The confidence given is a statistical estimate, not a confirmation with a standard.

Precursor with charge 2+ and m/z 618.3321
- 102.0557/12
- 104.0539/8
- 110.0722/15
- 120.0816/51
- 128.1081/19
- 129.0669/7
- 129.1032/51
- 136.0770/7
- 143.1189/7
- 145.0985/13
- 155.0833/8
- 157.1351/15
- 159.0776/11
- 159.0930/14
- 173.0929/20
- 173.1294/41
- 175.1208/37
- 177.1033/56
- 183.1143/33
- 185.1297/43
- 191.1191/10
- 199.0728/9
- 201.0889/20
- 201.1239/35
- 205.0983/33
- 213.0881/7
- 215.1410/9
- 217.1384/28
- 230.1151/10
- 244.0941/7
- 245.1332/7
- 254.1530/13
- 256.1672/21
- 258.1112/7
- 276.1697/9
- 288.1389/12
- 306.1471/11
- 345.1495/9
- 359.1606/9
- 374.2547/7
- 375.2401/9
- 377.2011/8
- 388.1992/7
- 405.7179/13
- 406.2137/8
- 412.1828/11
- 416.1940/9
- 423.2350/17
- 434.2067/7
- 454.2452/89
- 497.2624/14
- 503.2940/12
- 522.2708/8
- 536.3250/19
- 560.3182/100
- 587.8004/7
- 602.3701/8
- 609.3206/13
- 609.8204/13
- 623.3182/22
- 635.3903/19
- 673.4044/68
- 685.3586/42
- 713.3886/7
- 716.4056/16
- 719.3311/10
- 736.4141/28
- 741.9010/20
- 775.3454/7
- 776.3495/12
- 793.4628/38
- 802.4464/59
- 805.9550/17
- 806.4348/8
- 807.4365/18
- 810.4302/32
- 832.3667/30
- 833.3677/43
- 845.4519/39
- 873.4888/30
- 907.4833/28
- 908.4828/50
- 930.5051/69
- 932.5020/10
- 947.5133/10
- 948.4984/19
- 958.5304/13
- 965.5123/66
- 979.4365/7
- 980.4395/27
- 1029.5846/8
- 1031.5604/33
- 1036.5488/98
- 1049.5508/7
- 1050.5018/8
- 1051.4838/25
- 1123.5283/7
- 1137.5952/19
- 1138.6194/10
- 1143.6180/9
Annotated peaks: y1 (175.1208), y3 (375.2401), y4 (503.2940), y5 (560.3182), y6 (673.4044), y7 (802.4464), y8 (873.4888), y9 (930.5051), y10 (1031.5604), b2 (205.0983), b3 (306.1471), b5 (434.2067), b3-H2O (288.1389), b5-H2O (416.1940), a2 (177.1033), a5 (406.2137), precursor-H2O++ (609.3206), precursor-NH3++ (609.8204), internal TGA (230.1151), internal GAE (258.1112), internal TGAE (359.1606), imm. E (102.0557), imm. F (120.0816)
Ranked matches:
#1 GFTGAEIGQSLR	0.90
Mods: none | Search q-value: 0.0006 | From protein: Multidrug ABC transporter permease (C3Y92_13450, A0A4P6HLU5) | Position in protein: 156-167 | Precursor neutral mass: 1234.650 Da | Residues whose order the peaks leave open: G1-F2, S10-L11
Apparently also in the isolation window: MIKLPENAIEDQVAKR, 3+, precursor 619.01. Ions: b2 (245.1332), y3 (374.2547), y6 (716.4056), y7 (845.4519), y10 (1143.6180)

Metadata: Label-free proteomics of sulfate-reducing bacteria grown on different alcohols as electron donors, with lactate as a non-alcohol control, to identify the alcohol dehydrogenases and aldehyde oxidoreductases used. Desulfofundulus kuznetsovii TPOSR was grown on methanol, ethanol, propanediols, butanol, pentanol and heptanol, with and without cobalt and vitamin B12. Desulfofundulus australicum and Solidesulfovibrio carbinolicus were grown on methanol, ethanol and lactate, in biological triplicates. Protease used: trypsin. Instrument used: Orbitrap Exploris 480. Fragmentation used: HCD.